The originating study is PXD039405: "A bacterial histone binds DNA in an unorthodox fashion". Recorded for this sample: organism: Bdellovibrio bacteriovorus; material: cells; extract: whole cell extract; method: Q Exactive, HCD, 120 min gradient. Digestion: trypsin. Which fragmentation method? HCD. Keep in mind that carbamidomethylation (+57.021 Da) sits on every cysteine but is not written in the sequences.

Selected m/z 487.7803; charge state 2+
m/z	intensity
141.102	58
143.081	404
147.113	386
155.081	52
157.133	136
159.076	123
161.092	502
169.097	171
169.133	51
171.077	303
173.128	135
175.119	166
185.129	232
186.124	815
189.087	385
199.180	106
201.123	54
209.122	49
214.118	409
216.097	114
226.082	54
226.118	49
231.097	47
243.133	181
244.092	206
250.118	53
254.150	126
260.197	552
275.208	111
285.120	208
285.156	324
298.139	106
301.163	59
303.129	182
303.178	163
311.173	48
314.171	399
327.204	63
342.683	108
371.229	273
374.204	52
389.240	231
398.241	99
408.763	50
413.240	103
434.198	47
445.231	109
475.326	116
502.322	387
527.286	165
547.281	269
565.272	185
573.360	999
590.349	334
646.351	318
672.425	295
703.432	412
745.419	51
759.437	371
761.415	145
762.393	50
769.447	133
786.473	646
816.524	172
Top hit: STNVAIEIK (prob. 99%)
Mods: none; Precursor error: +1.7 ppm; Explained intensity: 61%; Bond coverage: 7 of 8; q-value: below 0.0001; Precursor neutral mass: 973.546 Da
Fragment assignments: y1 147.113 | internal AI-CO 157.133 | a2 161.092 | b2-H2O 171.077 | internal AI 185.129 | internal NV-CO 186.124 | b2 189.087 | internal NV 214.118 | internal TN 216.097 | internal IE 243.133 | y2 260.197 | b3-H2O 285.120 | internal NVA 285.156 | b3 303.129 | internal AIE 314.171 | y3-H2O 371.229 | y3 389.240 | internal NVAI 398.241 | internal VAIE 413.240 | y4 502.322 | y5 573.360 | y6 672.425 | y7-NH3 769.447 | y7 786.473